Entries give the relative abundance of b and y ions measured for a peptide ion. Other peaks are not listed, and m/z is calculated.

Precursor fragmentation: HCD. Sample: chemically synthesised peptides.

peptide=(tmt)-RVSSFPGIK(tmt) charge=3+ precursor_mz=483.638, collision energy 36
193.6393	9	b1²⁺
243.1735	2	b2²⁺
286.6895	6	b3²⁺
322.2206	62	y4²⁺
330.2055	32	b4²⁺
376.2757	79	y1
386.2713	5	b1
395.7549	3	y5²⁺
403.7397	29	b5²⁺
452.2661	15	b6²⁺
480.7769	25	b7²⁺
489.3598	30	y2
537.3189	9	b8²⁺
546.3813	100	y3
572.3718	3	b3
643.4340	94	y4
659.4038	17	b4
806.4722	29	b5
877.5345	1	y6
960.5464	15	b7
964.5665	1	y7
1063.6349	1	y8
1073.6305	5	b8

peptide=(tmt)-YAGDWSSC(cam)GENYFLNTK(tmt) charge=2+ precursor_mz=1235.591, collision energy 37
376.2757	36	y1
393.2336	32	b1
464.2707	21	b2
477.3234	27	y2
521.2921	11	b3
591.3663	42	y3
636.3190	100	b4
704.4504	20	y4
822.3984	15	b5
851.5188	15	y5
909.4304	10	b6
996.4624	4	b7
1014.5822	6	y6
1128.6251	5	y7
1156.4930	5	b8
1213.5145	5	b9
1342.5571	6	b10
1456.6001	6	b11

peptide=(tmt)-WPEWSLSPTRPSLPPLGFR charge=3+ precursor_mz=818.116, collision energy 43
175.1190	58	y1
322.1874	7	y2
343.7029	5	y6²⁺
379.2088	12	y3
416.2495	100	b1
492.2929	6	y4
589.3456	18	y5
642.3448	36	b3
669.3881	51	y12²⁺
686.3984	67	y6
769.4461	5	y14²⁺
799.4825	6	y7
812.9621	10	y15²⁺
827.4330	10	b12²⁺
828.4242	17	b4
883.9750	15	b13²⁺
906.0018	11	y16²⁺
915.4562	25	b5
983.5673	69	y9
1019.0494	46	y18²⁺
1028.5403	6	b6
1115.5723	8	b7
1139.6147	7	b18²⁺

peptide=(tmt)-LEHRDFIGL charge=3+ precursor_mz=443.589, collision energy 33
132.1019	38	y1
189.1234	34	y2
305.1815	1	b3²⁺
343.2543	5	b1
383.2321	4	b4²⁺
440.7455	100	b5²⁺
472.2969	13	b2
514.2798	66	b6²⁺
570.8218	18	b7²⁺
599.3325	31	b8²⁺
609.3558	2	b3
1027.5522	1	b6

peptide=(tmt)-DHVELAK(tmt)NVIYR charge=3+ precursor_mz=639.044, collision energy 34
175.1190	74	y1
291.1659	7	b3²⁺
338.1823	11	y2
345.1971	80	b1
355.6872	26	b4²⁺
412.2292	11	b5²⁺
447.7478	4	b6²⁺
451.2664	9	y3
482.2561	34	b2
511.3214	7	y6²⁺
546.8400	13	y7²⁺
550.3348	5	y4
581.3245	24	b3
603.3820	51	y8²⁺
626.3767	19	b7²⁺
664.3777	10	y5
667.9033	33	y9²⁺
683.3982	40	b8²⁺
710.3671	25	b4
717.4375	30	y10²⁺
732.9324	58	b9²⁺
785.9670	100	y11²⁺
789.4744	47	b10²⁺
823.4511	8	b5
871.0061	45	b11²⁺
894.4882	9	b6
1092.6727	4	y7
1334.7993	6	y9

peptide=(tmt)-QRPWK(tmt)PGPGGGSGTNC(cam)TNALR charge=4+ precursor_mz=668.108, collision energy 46
175.1190	100	y1
257.6686	7	b2²⁺
288.2030	17	y2
358.2288	21	b1
359.2401	24	y3
399.2346	4	b4²⁺
473.2831	41	y4
514.3299	11	b2
526.3086	10	b11³⁺
574.3307	54	y5
577.8636	17	b5²⁺
646.0233	7	b15³⁺
654.9007	9	b7²⁺
731.9378	6	b9²⁺
734.3614	29	y6
760.4485	5	b10²⁺
788.9593	5	b11²⁺
797.4620	21	b4
832.4753	4	b12²⁺
848.4043	20	y7
860.9860	8	b13²⁺
911.5098	4	b14²⁺
949.4520	7	y8

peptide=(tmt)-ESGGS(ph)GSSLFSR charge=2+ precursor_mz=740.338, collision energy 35
175.1190	100	y1
262.1510	24	y2
359.2128	81	b1
409.2194	20	y3
446.2448	24	b2
503.2663	20	b3
522.3035	11	y4
560.2878	19	b4
609.3355	16	y5
753.3890	47	y7

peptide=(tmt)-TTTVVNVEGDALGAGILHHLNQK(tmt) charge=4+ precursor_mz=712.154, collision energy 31
376.2757	6	y1
434.7637	3	y5²⁺
472.9473	1	y11³⁺
503.2932	10	y6²⁺
504.3343	1	y2
510.6420	3	y12³⁺
533.3132	7	b3
534.3210	3	y13³⁺
559.8352	7	y7²⁺
616.3773	1	y8²⁺
618.3773	8	y3
632.3817	48	b4
644.8880	21	y9²⁺
667.7075	1	y17³⁺
680.4066	16	y10²⁺
705.7180	2	b19³⁺
708.9173	100	y11²⁺
731.4613	49	y4
765.4593	39	y12²⁺
800.9779	21	y13²⁺
845.4930	43	b6
858.4913	15	y14²⁺
868.5202	13	y5
887.0021	56	y15²⁺
944.5614	17	b7
951.5234	43	y16²⁺
1001.0576	6	y17²⁺
1005.5791	8	y6
1058.0735	7	b19²⁺
1073.6040	3	b8
1118.6632	3	y7
1245.6525	3	b10
1316.6896	4	b11

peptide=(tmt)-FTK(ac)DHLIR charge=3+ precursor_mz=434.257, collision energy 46
175.1190	100	y1
269.6766	4	y4²⁺
288.2030	43	y2
377.2386	51	b1
401.2871	52	y3
478.2863	15	b2
538.3460	33	y4
648.3918	5	b3
653.3729	6	y5
763.4188	19	b4

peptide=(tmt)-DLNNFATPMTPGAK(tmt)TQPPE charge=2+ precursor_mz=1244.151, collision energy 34
245.1132	63	y2
342.1660	100	y3
345.1971	59	b1
458.2812	28	b2
572.3242	34	b3
686.3671	54	b4
833.4355	59	b5
904.4726	69	b6
928.5301	11	y6
959.0189	15	b14²⁺
999.5672	3	y7
1005.5203	74	b7
1009.5427	16	b15²⁺
1056.5887	6	y8
1073.5720	31	b16²⁺
1153.6415	35	y9
1233.6135	12	b9
1254.6891	7	y10
1334.6613	11	b10
1385.7296	2	y11
1482.7823	16	y12
1559.7726	2	b13
1583.8301	3	y13
1654.8672	2	y14

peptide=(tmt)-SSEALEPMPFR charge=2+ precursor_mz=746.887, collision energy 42
175.1190	86	y1
317.2022	31	b1
322.1874	5	y2
404.2343	23	b2
419.2401	36	y3
445.2336	2	y7²⁺
533.2769	71	b3
550.2806	5	y4
604.3140	100	b4
647.3334	89	y5
717.3980	54	b5
776.3760	4	y6
846.4406	52	b6
889.4600	2	y7
943.4934	10	b7
960.4971	10	y8
1074.5339	4	b8
1089.5398	2	y9
1176.5718	4	y10
1318.6550	4	b10

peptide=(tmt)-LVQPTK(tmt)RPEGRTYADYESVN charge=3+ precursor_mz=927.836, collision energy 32
133.0608	47	y1
343.2543	73	b1
442.3227	40	b2
563.3734	7	b6²⁺
570.3813	40	b3
611.2672	13	y5
641.4240	60	b7²⁺
754.4717	100	b9²⁺
861.0330	13	b11²⁺
1086.1205	20	b15²⁺
1106.5635	7	y17²⁺
1170.5928	13	y18²⁺
1220.1270	13	y19²⁺
1274.5648	13	y11

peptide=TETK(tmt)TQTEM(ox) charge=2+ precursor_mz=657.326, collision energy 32
166.0532	70	y1
231.0975	29	b2
295.0958	16	y2
396.1435	23	y3
689.4031	48	b4
790.4508	33	b5
918.5094	100	b6
982.5077	9	y6
1019.5571	52	b7
1083.5553	20	y7
1148.5996	42	b8

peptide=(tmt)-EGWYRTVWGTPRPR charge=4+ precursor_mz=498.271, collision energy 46
175.1190	100	y1
263.1664	16	y4²⁺
272.1717	51	y2
342.2010	4	y6²⁺
359.2128	30	b1
416.2343	27	b2
435.2407	16	y7²⁺
461.2426	24	b5²⁺
484.7749	4	y8²⁺
511.7665	15	b6²⁺
525.3256	11	y4
535.2987	8	y9²⁺
561.3007	12	b7²⁺
602.3136	29	b3
654.3403	6	b8²⁺
682.8511	8	b9²⁺
683.3947	9	y6
765.3769	10	b4
869.4741	3	y7